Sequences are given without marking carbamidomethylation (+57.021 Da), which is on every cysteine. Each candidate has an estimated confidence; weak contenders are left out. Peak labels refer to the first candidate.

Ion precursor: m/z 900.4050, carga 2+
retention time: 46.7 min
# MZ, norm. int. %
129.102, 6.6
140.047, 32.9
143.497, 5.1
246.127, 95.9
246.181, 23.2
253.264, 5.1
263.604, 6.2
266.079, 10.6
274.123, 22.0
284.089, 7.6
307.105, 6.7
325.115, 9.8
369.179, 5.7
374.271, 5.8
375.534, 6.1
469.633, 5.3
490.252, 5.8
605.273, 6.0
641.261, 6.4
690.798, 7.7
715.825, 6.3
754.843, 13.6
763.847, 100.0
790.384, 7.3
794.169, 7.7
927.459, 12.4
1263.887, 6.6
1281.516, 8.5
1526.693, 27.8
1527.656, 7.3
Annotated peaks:
mz,ion
246.18,y2 +VK
490.25,y4 +ED
605.27,y5 +D
790.38,y7 +GK
927.46,y8 +H
1526.69,y13
763.85,y13++
274.12,b2 +CI
129.10,y1-H2O
754.84,y13-H2O++
246.13,a2
Top candidate: CIPVQCDHGKDEDVK (good)
PTMs: only the fixed ones
Molecular formula: C73H118N22O27S2
Theoretical neutral mass: 1798.7978 Da
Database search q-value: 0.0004
Organism: Nematostella vectensis
Measured neutral mass: 1798.795 Da
Stretches of unproven order: C1-I2, P3-D7, G9-K10, E12-D13, V14-K15

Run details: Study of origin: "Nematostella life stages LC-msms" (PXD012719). Material from Nematostella vectensis was analysed. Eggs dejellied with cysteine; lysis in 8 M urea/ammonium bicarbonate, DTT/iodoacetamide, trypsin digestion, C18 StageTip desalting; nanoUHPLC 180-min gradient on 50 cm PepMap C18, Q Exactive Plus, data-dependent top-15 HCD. enzyme=trypsin. Which fragmentation method? HCD.